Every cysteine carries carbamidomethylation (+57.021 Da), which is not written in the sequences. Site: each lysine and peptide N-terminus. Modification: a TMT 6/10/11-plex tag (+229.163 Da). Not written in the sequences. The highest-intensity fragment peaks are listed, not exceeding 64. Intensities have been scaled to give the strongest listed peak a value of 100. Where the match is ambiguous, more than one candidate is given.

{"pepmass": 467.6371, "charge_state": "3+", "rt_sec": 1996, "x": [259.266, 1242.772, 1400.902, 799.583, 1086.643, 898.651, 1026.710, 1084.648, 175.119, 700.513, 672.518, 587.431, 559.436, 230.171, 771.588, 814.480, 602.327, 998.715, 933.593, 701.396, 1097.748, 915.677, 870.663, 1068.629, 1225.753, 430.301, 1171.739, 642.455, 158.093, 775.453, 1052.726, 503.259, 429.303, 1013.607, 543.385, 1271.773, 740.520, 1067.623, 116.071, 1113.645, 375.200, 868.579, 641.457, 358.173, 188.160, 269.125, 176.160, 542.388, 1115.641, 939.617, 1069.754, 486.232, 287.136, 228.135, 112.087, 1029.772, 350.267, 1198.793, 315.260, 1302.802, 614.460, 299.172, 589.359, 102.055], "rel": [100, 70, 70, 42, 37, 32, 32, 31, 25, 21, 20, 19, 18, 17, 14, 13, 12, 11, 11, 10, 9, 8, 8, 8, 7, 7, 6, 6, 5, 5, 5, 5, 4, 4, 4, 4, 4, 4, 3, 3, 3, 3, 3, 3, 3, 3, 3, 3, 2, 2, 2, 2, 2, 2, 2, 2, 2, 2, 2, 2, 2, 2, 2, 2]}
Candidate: KIVVQAER
Certainty: confident
PTMs: only the fixed ones
Chemical formula: C57[13C]8H115N15[15N]2O16
Theoretical neutral mass: 1399.8917 Da
Cleavages seen: 7 of 7
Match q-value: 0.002
Organism: Bacillus subtilis
Observed mass: 1399.889 Da
Peptide ends: one end was not made by the enzyme
Residues whose order the peaks leave open: none
Ions assigned:
- 102.06: imm. E
- 112.09: imm. R-NH3
- 158.09: y1-NH3
- 175.12: y1
- 230.17: intact tag
- 287.14: y2-NH3
- 299.17: internal VQA
- 358.17: y3-NH3
- 375.20: y3
- 486.23: y4-NH3
- 503.26: y4
- 559.44: a1
- 587.43: b1
- 602.33: y5
- 672.52: a2
- 700.51: b2
- 701.40: y6
- 771.59: a3
- 799.58: b3
- 814.48: y7
- 898.65: b4
- 998.72: a5
- 1026.71: b5
- 1069.75: a6
- 1097.75: b6
- 1400.90: prec

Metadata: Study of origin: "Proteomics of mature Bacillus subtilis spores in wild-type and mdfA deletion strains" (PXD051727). The sample was taken from Bacillus subtilis PY79. The proteins underwent trypsin digestion. Tandem mass spectra were obtained on Orbitrap Fusion.